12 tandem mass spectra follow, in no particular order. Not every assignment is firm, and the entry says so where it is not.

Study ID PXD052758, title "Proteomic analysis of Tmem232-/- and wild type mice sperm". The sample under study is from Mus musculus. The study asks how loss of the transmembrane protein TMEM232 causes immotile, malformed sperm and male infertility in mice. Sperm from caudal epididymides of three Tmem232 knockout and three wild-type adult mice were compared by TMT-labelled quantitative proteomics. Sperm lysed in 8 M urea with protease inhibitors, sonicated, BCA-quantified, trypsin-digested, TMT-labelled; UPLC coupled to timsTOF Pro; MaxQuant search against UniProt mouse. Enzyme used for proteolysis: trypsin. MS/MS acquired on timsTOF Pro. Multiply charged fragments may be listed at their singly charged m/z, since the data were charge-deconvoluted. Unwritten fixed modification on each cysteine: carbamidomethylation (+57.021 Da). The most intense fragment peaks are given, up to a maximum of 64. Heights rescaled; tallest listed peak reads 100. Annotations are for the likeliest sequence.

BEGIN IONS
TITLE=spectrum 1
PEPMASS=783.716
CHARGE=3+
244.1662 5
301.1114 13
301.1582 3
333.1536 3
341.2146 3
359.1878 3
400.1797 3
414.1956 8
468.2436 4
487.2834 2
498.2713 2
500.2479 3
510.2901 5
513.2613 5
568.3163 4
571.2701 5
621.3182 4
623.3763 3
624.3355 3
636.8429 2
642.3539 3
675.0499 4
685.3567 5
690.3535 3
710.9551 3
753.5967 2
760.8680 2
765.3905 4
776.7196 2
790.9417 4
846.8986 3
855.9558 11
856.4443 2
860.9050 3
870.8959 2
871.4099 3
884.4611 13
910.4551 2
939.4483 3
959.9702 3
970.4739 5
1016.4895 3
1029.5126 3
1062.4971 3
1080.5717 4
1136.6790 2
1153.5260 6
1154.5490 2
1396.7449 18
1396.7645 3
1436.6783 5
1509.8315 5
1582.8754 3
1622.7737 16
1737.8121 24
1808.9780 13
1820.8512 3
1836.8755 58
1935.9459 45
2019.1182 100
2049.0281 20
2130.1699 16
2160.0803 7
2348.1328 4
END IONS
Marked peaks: 244.17 (y2), 359.19 (y3), 487.28 (y4), 1153.53 (y9), 1622.77 (y13), 1737.81 (y14), 1836.88 (y15), 1935.95 (y16), 2049.03 (y17), 301.11 (b3), 414.20 (b4), 513.26 (b5), 860.91 (y14-NH3++), 959.97 (y16-NH3++), 1016.49 (y17-NH3++), 2160.08 (y18-NH3), 341.21 (int(QLV))
Call: N(deam)GQLVVDNLEINTYQCKDPK, probability 80% or NGQ(deam)LVVDNLEINTYQCKDPK, probability 5%

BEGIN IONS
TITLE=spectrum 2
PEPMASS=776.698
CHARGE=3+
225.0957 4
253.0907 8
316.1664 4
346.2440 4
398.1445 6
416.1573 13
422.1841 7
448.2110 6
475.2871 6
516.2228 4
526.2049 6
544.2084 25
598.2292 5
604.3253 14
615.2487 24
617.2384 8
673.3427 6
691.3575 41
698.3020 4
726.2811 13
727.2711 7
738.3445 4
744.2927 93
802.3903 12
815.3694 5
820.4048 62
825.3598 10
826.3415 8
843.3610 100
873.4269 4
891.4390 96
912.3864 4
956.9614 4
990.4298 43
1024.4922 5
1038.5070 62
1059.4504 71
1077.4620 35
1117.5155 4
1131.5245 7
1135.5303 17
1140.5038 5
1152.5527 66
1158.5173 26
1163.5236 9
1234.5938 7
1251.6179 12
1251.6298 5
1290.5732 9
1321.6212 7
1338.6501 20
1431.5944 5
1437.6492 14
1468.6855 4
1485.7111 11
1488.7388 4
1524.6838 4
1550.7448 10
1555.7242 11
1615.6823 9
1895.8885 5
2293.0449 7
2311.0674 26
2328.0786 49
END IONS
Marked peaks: 346.24 (y3), 475.29 (y4), 604.33 (y5), 691.36 (y6), 820.40 (y7), 891.44 (y8), 1038.51 (y9), 1152.55 (y10), 1251.62 (y11), 1338.65 (y12), 1485.71 (y13), 956.96 (y17++), 253.09 (b2), 416.16 (b3), 544.21 (b4), 615.25 (b5), 744.29 (b6), 843.36 (b7), 422.18 (b7++), 990.43 (b8), 1077.46 (b9), 1290.57 (b11), 1437.65 (b12), 673.34 (y6-H2O), 802.39 (y7-H2O), 873.43 (y8-H2O), 1135.53 (y10-NH3), 1234.59 (y11-NH3), 1321.62 (y12-NH3), 1468.69 (y13-NH3), 1895.89 (y17-NH3), 398.14 (b3-H2O), 526.20 (b4-H2O), 598.23 (b5-NH3), 726.28 (b6-H2O), 727.27 (b6-NH3), 825.36 (b7-H2O), 826.34 (b7-NH3), 1059.45 (b9-H2O), 1158.52 (b10-H2O), 225.10 (a2), 815.37 (a7), 2328.08 (p)
Call: N(deam)HYQAEVFSVNFAESEEAKK, probability 98%

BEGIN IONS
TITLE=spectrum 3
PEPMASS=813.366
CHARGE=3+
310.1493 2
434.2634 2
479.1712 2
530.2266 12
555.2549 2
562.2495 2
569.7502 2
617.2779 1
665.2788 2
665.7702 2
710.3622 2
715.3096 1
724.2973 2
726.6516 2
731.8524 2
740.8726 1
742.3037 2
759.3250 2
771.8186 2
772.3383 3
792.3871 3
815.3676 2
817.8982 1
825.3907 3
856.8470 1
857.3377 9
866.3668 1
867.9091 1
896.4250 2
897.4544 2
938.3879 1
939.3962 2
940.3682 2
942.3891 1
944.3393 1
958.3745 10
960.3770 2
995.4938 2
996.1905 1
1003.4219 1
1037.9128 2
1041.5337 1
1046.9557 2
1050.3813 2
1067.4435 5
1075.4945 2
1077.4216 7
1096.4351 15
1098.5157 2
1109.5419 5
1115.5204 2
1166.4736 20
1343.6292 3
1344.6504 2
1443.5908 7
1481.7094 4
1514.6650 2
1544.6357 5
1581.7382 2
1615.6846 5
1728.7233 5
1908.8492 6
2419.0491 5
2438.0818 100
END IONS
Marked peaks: 434.26 (y4), 710.36 (y6), 825.39 (y7), 896.43 (y8), 995.49 (y9), 1109.54 (y10), 1343.63 (y12), 1581.74 (y14), 1908.85 (y17), 1003.42 (y18++), 726.65 (y20+++), 530.23 (b5), 742.30 (b7), 857.34 (b8), 958.37 (b9), 1166.47 (b11), 665.28 (b12++), 1443.59 (b13), 771.82 (b14++), 1728.72 (b16), 938.39 (b17++), 731.85 (y13-H2O++), 724.30 (b7-H2O), 940.37 (b9-H2O), 1077.42 (b10-H2O), 1037.91 (b19-NH3++), 2438.08 (p), 310.15 (int(THA)), 479.17 (int(DFES))
Call: M(ox)IATD(-h2o)PDDTHAYNVADFESLSK, probability 60% or M(ox)IAT(-h2o)DPDDTHAYNVADFESLSK, probability 25%

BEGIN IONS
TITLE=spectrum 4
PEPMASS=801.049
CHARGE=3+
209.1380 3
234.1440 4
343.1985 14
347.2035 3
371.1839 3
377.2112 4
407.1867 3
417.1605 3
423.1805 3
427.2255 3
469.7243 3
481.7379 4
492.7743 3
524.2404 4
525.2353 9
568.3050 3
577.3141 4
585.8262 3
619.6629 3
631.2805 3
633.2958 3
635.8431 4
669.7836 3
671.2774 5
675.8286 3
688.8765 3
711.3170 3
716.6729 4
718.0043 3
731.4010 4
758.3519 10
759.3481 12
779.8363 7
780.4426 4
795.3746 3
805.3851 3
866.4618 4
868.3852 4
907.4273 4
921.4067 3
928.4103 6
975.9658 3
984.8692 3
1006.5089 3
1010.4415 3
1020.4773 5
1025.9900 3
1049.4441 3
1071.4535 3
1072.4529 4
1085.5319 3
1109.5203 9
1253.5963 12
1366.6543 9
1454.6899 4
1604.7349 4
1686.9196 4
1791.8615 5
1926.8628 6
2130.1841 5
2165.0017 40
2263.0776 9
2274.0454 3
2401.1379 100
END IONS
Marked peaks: 234.14 (y2), 731.40 (y7), 1253.60 (y11), 2165.00 (y19), 524.24 (b5), 758.35 (b7), 921.41 (b8), 525.24 (b9++), 928.41 (b16++), 1926.86 (b17), 1020.48 (b18++), 209.14 (a2), 795.37 (p-NH3+++), 2401.14 (p)
Call: HVDTAYAYQVEEEIGQAIQSK with a sodium ion in place of a proton (+21.982 Da); the site is not settled, probability 90%

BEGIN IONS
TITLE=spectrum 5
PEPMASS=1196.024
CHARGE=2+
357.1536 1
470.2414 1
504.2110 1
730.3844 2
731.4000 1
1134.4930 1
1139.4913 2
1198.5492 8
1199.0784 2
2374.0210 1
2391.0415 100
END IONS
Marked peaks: 1139.49 (y19++), 470.24 (b4), 730.38 (b6), 1134.49 (b9), 2391.04 (p)
Call: LPCVFICEN(deam)NLYGM(ox)GTSNER, probability 50%

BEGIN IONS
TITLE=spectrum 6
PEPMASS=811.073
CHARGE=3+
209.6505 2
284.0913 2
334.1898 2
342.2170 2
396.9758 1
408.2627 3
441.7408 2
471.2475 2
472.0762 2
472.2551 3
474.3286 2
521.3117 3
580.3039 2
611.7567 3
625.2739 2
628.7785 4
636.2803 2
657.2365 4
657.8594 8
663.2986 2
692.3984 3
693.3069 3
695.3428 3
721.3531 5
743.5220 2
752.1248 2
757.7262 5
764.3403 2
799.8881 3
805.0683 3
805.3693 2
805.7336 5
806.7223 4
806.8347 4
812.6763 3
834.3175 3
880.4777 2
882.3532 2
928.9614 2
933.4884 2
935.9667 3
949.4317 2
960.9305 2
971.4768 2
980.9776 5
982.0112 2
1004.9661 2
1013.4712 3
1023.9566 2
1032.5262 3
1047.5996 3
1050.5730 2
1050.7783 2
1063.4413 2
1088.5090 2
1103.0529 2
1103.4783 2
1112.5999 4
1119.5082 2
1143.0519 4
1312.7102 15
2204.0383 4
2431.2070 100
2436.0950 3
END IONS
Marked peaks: 521.31 (y4), 1047.60 (y9), 1312.71 (y11), 980.98 (y16++), 2204.04 (y18), 342.22 (b3), 471.25 (b4), 1119.51 (b9), 628.78 (b10++), 1143.05 (b19++), 928.96 (y15-NH3++), 805.37 (b13-NH3++), 805.07 (p-H2O+++), 2431.21 (p)
Call: KVNESTQNW(diox)HQLENIGNFIK, probability 35%

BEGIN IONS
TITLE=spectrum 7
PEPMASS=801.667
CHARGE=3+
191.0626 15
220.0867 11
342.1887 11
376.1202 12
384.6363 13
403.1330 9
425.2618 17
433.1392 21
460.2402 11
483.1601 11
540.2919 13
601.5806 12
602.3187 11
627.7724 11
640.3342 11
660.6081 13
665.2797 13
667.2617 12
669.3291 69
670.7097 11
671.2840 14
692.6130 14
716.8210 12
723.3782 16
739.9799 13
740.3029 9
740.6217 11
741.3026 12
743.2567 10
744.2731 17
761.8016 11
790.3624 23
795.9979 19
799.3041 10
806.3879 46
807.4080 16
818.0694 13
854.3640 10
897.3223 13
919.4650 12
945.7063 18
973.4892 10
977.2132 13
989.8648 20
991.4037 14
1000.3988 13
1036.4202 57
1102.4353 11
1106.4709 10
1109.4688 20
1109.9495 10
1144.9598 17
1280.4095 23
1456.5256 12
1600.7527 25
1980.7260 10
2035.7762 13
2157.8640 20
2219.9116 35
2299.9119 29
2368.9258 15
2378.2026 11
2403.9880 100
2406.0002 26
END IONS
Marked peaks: 425.26 (y3), 540.29 (y4), 669.33 (y5), 806.39 (y6), 919.47 (y7), 460.24 (y7++), 1000.40 (y16++), 1109.47 (y18++), 1144.96 (y19++), 1280.41 (b11), 989.86 (b17++), 991.40 (y16-H2O++), 796.00 (p-NH3+++)
Call: NAFACFDEEASGFIHEDHLR plus a potassium ion in place of a proton (+37.956 Da), site not determined, probability 40%

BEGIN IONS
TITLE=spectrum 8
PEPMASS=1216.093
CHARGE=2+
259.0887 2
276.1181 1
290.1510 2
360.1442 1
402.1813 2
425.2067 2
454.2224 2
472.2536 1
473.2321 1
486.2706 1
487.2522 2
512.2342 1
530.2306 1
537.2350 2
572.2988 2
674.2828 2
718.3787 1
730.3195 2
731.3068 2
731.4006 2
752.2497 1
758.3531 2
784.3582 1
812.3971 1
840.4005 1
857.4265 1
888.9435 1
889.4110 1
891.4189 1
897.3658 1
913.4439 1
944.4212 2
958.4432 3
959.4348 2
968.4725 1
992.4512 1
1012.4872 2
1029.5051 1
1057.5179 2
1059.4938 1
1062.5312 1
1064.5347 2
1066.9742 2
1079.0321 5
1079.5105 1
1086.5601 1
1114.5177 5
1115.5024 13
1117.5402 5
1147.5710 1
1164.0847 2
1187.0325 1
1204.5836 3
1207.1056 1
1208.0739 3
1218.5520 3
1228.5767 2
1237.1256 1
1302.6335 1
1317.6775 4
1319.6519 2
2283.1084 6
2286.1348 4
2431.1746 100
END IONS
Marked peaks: 276.12 (y2), 889.41 (y7), 1114.52 (y9), 730.32 (b7), 958.44 (b9), 1057.52 (b10), 1204.58 (b11), 1317.68 (b12), 259.09 (y2-NH3), 1079.03 (y18-NH3++), 454.22 (b5-H2O), 1207.11 (p-H2O++), 2431.17 (p)
Call: AQ(deam)GLTEEDIVFLPQPDKCIQE, probability 65%

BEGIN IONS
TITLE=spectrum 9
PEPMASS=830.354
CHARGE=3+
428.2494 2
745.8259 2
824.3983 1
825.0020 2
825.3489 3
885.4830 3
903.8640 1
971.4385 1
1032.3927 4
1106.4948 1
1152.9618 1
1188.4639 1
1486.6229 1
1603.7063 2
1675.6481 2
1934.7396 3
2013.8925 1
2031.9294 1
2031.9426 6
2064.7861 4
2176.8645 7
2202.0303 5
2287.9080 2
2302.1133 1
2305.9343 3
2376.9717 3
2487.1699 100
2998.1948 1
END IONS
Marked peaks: 1934.74 (y16), 1032.39 (y17++), 2176.86 (y18), 1152.96 (y19++), 2287.91 (y19-NH3)
Call: IAQLEEELEEEQGNM(ox)EAMSDR + a sodium ion in place of a proton (+21.982 Da) (site open), probability 25% or IAQLEEELEEEQGNMEAM(ox)SDR with a sodium ion in place of a proton (+21.982 Da) (unlocalised), probability 15%

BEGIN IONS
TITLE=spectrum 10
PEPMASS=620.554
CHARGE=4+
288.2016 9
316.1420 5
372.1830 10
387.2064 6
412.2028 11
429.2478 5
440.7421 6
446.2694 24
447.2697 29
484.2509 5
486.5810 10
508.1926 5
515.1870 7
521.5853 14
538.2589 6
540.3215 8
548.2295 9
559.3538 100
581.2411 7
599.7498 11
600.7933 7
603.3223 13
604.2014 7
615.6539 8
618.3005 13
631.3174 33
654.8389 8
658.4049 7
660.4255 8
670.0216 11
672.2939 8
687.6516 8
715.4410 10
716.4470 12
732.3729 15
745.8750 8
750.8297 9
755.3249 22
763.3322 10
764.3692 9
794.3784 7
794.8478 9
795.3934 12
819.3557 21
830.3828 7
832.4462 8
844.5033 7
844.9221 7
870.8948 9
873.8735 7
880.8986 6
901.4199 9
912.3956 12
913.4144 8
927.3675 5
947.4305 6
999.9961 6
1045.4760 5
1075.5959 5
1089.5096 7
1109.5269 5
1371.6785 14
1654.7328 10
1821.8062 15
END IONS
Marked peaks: 288.20 (y2), 446.27 (y4), 559.35 (y5), 715.44 (y7), 486.58 (y13+++), 484.25 (b4), 631.32 (b5), 794.38 (b6), 1109.53 (b9), 1821.81 (b15), 429.25 (y4-NH3), 873.87 (b14-H2O++), 603.32 (a5)
Call: TRPEFYLN(deam)SHM(ox)DQQGVISAIR, probability 90%

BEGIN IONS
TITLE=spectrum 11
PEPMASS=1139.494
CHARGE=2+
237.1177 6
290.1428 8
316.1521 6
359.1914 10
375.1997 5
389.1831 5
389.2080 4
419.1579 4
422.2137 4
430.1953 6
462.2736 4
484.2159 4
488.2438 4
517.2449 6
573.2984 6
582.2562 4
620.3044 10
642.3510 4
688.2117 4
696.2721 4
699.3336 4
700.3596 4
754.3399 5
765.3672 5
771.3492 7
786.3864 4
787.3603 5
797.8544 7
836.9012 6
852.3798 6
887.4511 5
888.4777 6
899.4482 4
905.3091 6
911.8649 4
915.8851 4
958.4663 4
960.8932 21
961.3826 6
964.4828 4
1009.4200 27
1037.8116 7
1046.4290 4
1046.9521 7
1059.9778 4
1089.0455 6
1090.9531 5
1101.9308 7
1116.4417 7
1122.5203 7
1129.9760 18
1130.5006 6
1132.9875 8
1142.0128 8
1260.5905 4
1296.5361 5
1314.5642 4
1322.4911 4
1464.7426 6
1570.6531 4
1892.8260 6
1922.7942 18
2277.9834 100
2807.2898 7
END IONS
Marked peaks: 290.14 (y2), 389.21 (y3), 699.33 (y5), 786.39 (y6), 899.45 (y7), 911.86 (y15++), 1046.43 (y18++), 359.19 (b4), 771.35 (b8), 1130.50 (p-H2O++)
Call: SVATPEGECSMDDLSFYVNR(cit), probability 40% or SVATPEGECSMDDLSFYVN(deam)R, probability 30%

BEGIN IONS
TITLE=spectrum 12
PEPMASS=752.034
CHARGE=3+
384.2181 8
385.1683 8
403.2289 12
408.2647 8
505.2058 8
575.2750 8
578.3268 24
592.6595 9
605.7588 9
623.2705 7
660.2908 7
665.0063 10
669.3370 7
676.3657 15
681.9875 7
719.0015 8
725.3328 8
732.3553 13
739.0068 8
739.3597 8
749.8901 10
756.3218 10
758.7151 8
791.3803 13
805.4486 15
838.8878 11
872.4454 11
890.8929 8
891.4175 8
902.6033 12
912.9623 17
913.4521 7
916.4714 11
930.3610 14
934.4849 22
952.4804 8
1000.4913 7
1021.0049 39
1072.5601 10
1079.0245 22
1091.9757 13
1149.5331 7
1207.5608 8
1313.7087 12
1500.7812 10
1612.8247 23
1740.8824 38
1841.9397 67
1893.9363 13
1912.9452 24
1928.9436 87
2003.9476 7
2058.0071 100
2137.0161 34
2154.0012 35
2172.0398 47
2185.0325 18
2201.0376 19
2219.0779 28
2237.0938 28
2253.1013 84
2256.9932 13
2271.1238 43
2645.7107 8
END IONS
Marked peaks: 578.33 (y5), 805.45 (y7), 403.23 (y7++), 934.48 (y8), 749.89 (y12++), 1612.82 (y13), 912.96 (y15++), 1021.00 (y17++), 756.32 (b7), 725.33 (b12++), 838.89 (b14++), 916.47 (y8-H2O), 1893.94 (y16-H2O), 2137.02 (y18-H2O)
Call: VNESTQ(-nh3)NWHQLENIGNFIK, probability 65%